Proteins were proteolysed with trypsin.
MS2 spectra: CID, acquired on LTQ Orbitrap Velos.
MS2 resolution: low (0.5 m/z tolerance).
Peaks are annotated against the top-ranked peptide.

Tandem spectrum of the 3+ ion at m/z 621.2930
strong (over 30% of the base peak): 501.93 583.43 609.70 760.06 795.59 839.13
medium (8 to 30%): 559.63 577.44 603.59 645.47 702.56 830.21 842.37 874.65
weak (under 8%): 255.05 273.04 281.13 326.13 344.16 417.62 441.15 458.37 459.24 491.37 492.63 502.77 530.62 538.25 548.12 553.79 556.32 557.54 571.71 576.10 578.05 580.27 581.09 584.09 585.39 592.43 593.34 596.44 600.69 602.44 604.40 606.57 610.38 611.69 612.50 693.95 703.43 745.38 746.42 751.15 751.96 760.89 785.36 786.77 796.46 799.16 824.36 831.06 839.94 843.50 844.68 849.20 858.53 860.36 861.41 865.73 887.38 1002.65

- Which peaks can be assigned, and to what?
  b4-H2O: 255.05
b4: 273.04
b5-H2O: 326.13
b5: 344.16
b6-H2O: 441.15
b6: 459.24
y9²⁺: 501.93
y10²⁺ or y16³⁺: 559.63
b13²⁺: 571.71
y17-H2O³⁺: 577.44
y17³⁺: 583.43
y11²⁺: 609.70
y12²⁺: 645.47
y13²⁺: 702.56
y14²⁺: 760.06
y15²⁺: 795.59
y16-H2O²⁺ or y16-NH3²⁺: 830.21
y16²⁺: 839.13
b10-H2O: 842.37
b10-H2O 13C: 843.50
b10: 860.36
b10 13C: 861.41
y17²⁺: 874.65

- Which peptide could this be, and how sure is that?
  GGASADNATDPANKTGWTK 99%

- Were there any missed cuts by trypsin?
  1; cleavage was missed after K14.

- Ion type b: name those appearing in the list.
  b4, b5, b6, b10 and b13.

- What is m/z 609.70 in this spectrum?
  You are looking at y11²⁺ at m/z 609.70, which corresponds to the last 11 residues (TDPANKTGWTK), charge 2+.